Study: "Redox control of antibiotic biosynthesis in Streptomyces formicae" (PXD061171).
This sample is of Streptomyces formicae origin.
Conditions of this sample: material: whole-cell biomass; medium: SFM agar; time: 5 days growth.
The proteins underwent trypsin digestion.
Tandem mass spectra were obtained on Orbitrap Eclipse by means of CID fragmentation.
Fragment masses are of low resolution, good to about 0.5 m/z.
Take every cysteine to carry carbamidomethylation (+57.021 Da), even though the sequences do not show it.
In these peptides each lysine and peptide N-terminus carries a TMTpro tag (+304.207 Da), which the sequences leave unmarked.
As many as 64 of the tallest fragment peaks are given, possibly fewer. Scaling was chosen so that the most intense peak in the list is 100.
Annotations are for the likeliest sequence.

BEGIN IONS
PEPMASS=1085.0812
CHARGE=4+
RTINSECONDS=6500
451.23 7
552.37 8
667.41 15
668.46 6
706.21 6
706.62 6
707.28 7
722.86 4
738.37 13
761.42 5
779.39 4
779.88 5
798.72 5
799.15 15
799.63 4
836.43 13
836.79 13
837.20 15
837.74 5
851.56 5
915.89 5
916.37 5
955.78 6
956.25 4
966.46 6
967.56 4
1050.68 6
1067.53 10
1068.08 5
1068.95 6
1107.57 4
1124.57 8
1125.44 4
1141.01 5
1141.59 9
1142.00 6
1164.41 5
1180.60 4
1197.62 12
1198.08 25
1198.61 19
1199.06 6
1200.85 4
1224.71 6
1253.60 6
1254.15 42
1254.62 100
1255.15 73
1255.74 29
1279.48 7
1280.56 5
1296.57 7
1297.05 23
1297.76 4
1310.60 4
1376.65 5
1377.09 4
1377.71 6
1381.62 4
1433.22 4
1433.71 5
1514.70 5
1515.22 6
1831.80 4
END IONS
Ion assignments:
m/z 451.23: y1 +K
m/z 552.37: y2 +T
m/z 667.41: y3 +D
m/z 738.37: y4 +A
m/z 851.56: y5 +L
m/z 966.46: y6 +D
m/z 1067.53: y7 +T
m/z 1124.57: y8 +G
m/z 1253.60: y9 +E
m/z 1310.60: y10 +G
m/z 915.89: y14²⁺
m/z 1180.60: b6
m/z 722.86: b8²⁺ +TY
m/z 779.39: b9²⁺ +L
m/z 836.43: b10²⁺ +N
m/z 1141.59: b15²⁺
m/z 1198.08: b16²⁺ +L
m/z 1254.62: b17²⁺ +L
m/z 1107.57: y8-NH3
m/z 1381.62: y22-H2O²⁺
m/z 668.46: y3+i
m/z 967.56: y6+i
m/z 1125.44: y8+i
Sequences that fit:
* KTGVEGTYLNPDSYFLLPFLYGEGTDLADTK, 99%
Explained intensity: 40%; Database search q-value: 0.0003; Observed mass: 4336.296 Da